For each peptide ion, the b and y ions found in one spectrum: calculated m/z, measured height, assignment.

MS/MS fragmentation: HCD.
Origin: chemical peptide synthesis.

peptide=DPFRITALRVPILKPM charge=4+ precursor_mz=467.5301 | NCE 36
150.06 5 y1
213.09 5 b2
247.11 100 y2
258.63 7 b4++
349.72 2 y6++
365.70 2 b6++
375.21 6 y3
390.56 2 b10+++
477.30 1 y8++
488.29 7 y4
503.32 10 y13+++
516.26 8 b4
533.84 7 y9++
535.81 3 b9++
552.34 47 y14+++
569.36 11 y10++
584.70 10 y15+++
619.89 5 y11++
629.34 2 b5
676.43 2 y12++
754.48 4 y13++

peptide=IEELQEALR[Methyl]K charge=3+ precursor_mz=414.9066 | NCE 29
147.11 11 y1
243.13 32 b2
251.18 10 y4++
317.23 10 y2
372.18 18 b3
379.73 17 y6++
430.31 28 y3
436.27 41 y7++
500.79 37 y8++
501.35 49 y4
548.80 13 b9++
565.31 66 y9++
630.39 100 y5
758.45 81 y6
871.54 28 y7

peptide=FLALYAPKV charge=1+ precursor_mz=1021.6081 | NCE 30
246.18 17 y2
261.16 18 b2
332.20 61 b3
343.23 100 y3
414.27 36 y4
445.28 25 b4
577.33 23 y5
608.34 14 b5
679.38 15 b6
690.42 10 y6
761.46 5 y7

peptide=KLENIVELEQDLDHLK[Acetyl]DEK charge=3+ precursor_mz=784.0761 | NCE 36
147.11 100 y1
242.19 33 b2
243.14 49 b4++
276.16 69 y2
371.23 38 b3
391.18 41 y3
406.22 10 y6++
485.27 26 b4
561.29 92 y4
598.36 51 b5
674.37 67 y5
697.42 33 b6
706.34 8 y11++
762.88 18 y12++
811.43 95 y6
826.47 67 b7
876.94 10 y14++
926.46 56 y7
939.55 44 b8
1038.04 10 b17++
1039.54 44 y8
1068.59 13 b9
1154.57 51 y9
1282.63 23 y10
1411.67 28 y11
1524.75 10 y12
1653.80 8 y13